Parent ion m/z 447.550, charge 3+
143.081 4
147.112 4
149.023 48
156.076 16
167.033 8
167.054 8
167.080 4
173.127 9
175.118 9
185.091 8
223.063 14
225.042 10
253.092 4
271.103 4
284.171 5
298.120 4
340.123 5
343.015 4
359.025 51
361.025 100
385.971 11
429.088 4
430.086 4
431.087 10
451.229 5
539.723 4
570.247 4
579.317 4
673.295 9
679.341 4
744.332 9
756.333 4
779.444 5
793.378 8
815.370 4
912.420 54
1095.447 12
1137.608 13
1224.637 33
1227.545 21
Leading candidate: LPSMPAAEEMHK
Confidence in the match: 99%
PTMs: none; Molecular formula: C57H93N15O18S2; Theoretical neutral mass: 1339.6264 Da; Observed mass: 1339.628 Da
Explained peaks: 147.112 y1, 284.171 y2, 673.295 y5, 744.332 y6, 815.370 y7, 912.420 y8, 1227.545 y11

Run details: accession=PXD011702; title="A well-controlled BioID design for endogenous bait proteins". Organism(s): Homo sapiens. Sample details: strain: HCT116; material: cells; treatment: doxorubicin and biotin; dose: doxorubicin 1 µM; biotin 50 µM; time: 24 h; medium: McCoy's 5A with dialyzed FBS; extract: streptavidin enrichment of biotinylated proteins. The peptides come from proteins digested with trypsin. Mass spectrometer used: Q Exactive. Fragment m/z values are singly charged equivalents where a charge could be assigned, and as recorded otherwise.